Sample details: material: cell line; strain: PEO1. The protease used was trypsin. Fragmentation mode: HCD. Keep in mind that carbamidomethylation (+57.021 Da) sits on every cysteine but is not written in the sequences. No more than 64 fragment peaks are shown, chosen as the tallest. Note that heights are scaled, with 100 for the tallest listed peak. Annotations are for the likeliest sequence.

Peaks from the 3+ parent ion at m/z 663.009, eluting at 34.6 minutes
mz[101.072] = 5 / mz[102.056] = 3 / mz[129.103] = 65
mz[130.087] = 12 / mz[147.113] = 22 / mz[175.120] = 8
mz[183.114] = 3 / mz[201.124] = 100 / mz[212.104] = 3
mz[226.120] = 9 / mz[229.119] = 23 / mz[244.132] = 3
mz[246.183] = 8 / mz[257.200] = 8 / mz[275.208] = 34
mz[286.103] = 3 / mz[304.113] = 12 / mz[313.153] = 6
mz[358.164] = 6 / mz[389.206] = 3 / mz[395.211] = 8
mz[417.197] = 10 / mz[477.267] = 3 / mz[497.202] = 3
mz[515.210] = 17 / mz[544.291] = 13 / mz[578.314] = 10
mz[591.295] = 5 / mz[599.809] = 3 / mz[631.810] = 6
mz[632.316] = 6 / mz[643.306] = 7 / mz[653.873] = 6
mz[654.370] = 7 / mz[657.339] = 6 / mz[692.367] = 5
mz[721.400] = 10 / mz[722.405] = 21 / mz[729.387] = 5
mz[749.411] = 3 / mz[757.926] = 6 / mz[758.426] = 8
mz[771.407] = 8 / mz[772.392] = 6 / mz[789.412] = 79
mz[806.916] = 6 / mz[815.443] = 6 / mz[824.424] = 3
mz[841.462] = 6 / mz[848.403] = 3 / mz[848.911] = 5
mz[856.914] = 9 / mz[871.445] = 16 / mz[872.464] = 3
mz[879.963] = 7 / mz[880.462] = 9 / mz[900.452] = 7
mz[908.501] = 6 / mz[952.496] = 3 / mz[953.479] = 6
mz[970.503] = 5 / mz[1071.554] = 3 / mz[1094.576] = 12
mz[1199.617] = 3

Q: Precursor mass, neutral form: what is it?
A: 1986.005 Da; that is (m/z − 1.00728) times 3.

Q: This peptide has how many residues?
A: 17 residues.

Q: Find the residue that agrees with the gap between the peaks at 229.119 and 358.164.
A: The distance between the peaks is 129.045, which fits the residue mass of glutamate (E), 129.043.

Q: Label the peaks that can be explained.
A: 147.11: y1 | 275.21: y2 | 477.27: y4 | 578.31: y5 | 692.37: y6 | 789.41: y7 | 395.21: y7(2+) | 757.93: y13(2+) | 815.44: y14(2+) | 879.96: y15(2+) | 229.12: b2 | 358.16: b3 | 729.39: b6 | 599.81: b10(2+) | 856.91: b15(2+) | 129.10: y1-H2O | 130.09: y1-NH3 | 257.20: y2-H2O | 771.41: y7-H2O | 772.39: y7-NH3 | 900.45: y8-NH3 | 749.41: y13-NH3(2+) | 806.92: y14-NH3(2+) | 871.45: y15-NH3(2+) | 591.30: b10-NH3(2+) | 848.40: b15-NH3(2+) | 201.12: a2 | 657.34: p-NH3(3+) | 212.10: int(PN) | 226.12: int(QP) | 244.13: int(DK) | 286.10: int(TSD-H2O) | 304.11: int(TSD) | 313.15: int(PNT) | 515.21: int(PNTSD) | 643.31: int(PNTSDK) | 101.07: imm(Q) | 102.06: imm(E) | 758.43: y13(2+) M+1 | 848.91: b15-NH3(2+) M+1 | 880.46: y15(2+) M+1

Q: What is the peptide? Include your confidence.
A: {"DLEDKKVNQQPNTSDKK": 0.99}

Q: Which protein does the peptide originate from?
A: Ubiquitin carboxyl-terminal hydrolase 14 (USP14, P54578), residues 376 to 392.

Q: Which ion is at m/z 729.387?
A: The m/z 729.387 peak is b6, meaning the first 6 residues (DLEDKK), charge 1+.

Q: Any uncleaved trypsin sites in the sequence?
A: Missed sites: 3, after K5, K6 and K16.